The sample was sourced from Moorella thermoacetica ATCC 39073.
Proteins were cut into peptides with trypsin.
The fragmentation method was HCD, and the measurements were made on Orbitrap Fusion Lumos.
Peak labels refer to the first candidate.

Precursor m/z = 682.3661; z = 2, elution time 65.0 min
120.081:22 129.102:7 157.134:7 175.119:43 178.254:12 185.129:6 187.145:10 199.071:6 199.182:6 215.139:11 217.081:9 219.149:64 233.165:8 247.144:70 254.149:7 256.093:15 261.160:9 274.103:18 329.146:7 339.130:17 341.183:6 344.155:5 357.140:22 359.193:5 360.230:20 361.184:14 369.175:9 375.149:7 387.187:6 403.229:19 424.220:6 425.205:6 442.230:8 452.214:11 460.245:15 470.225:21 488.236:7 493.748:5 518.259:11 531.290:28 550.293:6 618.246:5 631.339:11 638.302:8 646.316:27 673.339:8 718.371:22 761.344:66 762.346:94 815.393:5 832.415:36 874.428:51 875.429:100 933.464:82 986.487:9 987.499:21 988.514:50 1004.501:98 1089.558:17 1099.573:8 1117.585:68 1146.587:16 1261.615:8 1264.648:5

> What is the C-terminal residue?
R (arginine).

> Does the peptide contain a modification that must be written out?
Modifications to report: none.

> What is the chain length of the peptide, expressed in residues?
12 residues long.

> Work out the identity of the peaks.
y1 = 175.12 | y3 = 403.23 | y4 = 518.26 | y5 = 631.34 | y6 = 718.37 | y7 = 832.42 | y8 = 933.46 | y9 = 1004.50 | y10 = 1117.59 | y11 = 1264.65 | b2 = 247.14 | b3 = 360.23 | y7-NH3 = 815.39 | y9-H2O = 986.49 | y9-H2O²⁺ = 493.75 | y10-H2O = 1099.57 | y10-H2O²⁺ = 550.29 | a2 = 219.15 | internal-LA-CO = 157.13 | internal-LA = 185.13 | internal-FL-CO = 233.17 | internal-FL = 261.16 | immonium F = 120.08

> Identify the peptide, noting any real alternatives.
VFLATNSLDVER [99%]

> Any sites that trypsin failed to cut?
None.

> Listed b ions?
b2 and b3.

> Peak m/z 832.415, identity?
m/z 832.415 is labelled y7, which refers to the last 7 residues (NSLDVER), charge 1+.

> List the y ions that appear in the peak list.
y1, y3, y4, y5, y6, y7, y8, y9, y10 and y11.